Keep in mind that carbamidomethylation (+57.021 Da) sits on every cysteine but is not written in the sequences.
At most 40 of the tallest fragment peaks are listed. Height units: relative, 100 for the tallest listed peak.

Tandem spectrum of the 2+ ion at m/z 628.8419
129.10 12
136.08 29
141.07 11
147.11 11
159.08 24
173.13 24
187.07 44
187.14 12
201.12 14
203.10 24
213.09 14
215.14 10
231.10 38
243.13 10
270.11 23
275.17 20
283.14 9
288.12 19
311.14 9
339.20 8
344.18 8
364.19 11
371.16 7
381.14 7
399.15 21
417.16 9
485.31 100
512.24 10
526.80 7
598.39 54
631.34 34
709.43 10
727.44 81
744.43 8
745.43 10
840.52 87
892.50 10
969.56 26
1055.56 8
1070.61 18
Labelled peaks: [(147.11, "y(1)"), (275.17, "y(3)"), (485.31, "y(5)"), (598.39, "y(6)"), (727.44, "y(7)"), (840.52, "y(8)"), (969.56, "y(9)"), (1070.61, "y(10)"), (187.07, "b(2)"), (288.12, "b(3)"), (417.16, "b(4)"), (129.10, "y(1)-H2O"), (201.12, "y(2)-NH3"), (709.43, "y(7)-H2O"), (526.80, "y(10)-H2O++"), (270.11, "b(3)-H2O"), (399.15, "b(4)-H2O"), (512.24, "b(5)-H2O"), (159.08, "a(2)"), (203.10, "internal ET-CO"), (213.09, "internal ET-H2O"), (215.14, "internal EL-CO"), (231.10, "internal ET"), (243.13, "internal EL"), (339.20, "internal PLGA"), (344.18, "internal TEL")]
Possible peptides: {"GETELELPLGAK": "more likely than not", "GETELELPIGAK": "less likely"}
The sequence fits with Ile and with Leu.
Measured neutral mass: 1255.669 Da

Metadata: The study's record names Sulfurospirillum multivorans and Sulfurospirillum cavolei NBRC 109482. Experimental condition: material: cells; extract: crude extract, short SDS gel cleanup. Digest: trypsin. The fragmentation method was HCD, and the measurements were made on Orbitrap Fusion.